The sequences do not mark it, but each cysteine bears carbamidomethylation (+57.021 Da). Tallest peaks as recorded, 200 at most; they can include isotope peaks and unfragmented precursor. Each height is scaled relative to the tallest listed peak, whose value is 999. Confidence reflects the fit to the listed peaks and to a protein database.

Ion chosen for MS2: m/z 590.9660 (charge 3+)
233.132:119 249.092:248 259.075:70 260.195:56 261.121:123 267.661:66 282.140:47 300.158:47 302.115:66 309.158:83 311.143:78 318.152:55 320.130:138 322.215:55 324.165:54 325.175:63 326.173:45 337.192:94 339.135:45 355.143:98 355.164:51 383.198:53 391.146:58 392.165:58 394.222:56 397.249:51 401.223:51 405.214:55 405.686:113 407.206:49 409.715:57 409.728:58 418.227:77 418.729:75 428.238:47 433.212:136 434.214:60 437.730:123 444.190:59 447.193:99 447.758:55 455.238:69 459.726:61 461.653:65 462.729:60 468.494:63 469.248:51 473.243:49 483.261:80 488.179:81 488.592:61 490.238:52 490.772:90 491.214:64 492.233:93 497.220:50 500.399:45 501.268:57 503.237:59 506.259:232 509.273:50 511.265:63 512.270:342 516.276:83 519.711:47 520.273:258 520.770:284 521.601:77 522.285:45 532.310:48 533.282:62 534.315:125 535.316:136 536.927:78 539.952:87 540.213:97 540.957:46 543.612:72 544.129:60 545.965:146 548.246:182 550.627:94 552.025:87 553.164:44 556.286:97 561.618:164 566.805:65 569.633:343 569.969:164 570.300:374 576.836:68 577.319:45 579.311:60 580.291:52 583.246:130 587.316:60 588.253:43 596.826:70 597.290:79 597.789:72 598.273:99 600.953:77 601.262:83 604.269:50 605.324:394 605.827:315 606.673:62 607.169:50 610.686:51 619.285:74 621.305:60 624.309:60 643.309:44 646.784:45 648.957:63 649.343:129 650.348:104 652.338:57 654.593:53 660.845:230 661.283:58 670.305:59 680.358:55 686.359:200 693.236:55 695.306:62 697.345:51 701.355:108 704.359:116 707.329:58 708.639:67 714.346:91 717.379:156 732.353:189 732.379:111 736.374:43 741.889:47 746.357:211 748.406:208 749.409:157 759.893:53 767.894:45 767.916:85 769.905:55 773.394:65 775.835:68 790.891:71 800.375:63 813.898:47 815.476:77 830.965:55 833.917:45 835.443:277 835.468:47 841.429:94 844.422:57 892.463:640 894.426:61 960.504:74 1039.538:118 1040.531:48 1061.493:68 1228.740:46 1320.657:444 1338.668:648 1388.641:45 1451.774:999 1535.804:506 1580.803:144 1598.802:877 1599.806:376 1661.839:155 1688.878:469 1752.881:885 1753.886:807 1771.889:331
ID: ATM[Oxidation]IEGLFGSVDHHLK, probability 0.99
Modified residues: oxidation on M3; Molecular formula: C78H123N21O24S; Cleavages seen: 13 of 15; Protein match: Acyl-CoA dehydrogenase, short-chain specific (CCNA_01369, A0A0H3C7X5); Position in protein: 353-368; Organism: Caulobacter vibrioides; Order taken from the database: A1-T2, L15-K16
Peak labels: internal-TM[Oxidation] 249.092; y2 260.195; y4++ 267.661; internal-IEG 300.158; b3-H2O 302.115; b3 320.130; y5++ 325.175; y3 397.249; a4 405.214; y7-NH3++ 409.715; y7++ 418.227; y7++ iso1 418.729; b4 433.212; b4 iso1 434.214; y8-H2O++ 437.730; internal-M[Oxidation]IEG 447.193; internal-DHHL 503.237; y9-H2O++ 511.265; y9++ 520.273; y9++ iso1 520.770; y4 534.315; prec-CH4SO+++ 569.633; prec-CH4SO+++ iso1 569.969; b6-H2O 601.262; y11++ 605.324; y11++ iso1 605.827; b6 619.285; y5 649.343; y5 iso1 650.348; y12-H2O++ 660.845; b7-H2O 714.346; y13-H2O++ 717.379; b7 732.353; y6 748.406; y6 iso1 749.409; y14-H2O++ 790.891; y7 835.443; y15-H2O++ 841.429; y8 892.463; y9 1039.538; y12-H2O 1320.657; y12 1338.668; y13 1451.774; y14-H2O 1580.803; y14 1598.802; y14 iso1 1599.806

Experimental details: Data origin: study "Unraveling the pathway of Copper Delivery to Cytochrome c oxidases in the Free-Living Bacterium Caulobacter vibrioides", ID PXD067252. The sample material stems from Caulobacter vibrioides NA1000. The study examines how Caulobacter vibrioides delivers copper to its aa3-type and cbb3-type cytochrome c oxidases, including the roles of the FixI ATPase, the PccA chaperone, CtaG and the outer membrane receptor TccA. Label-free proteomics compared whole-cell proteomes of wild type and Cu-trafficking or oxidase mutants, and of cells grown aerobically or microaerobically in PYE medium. The sample: strain: NA1000; material: whole cells. Digestion: trypsin. The experiment used timsTOF Pro as its mass spectrometer.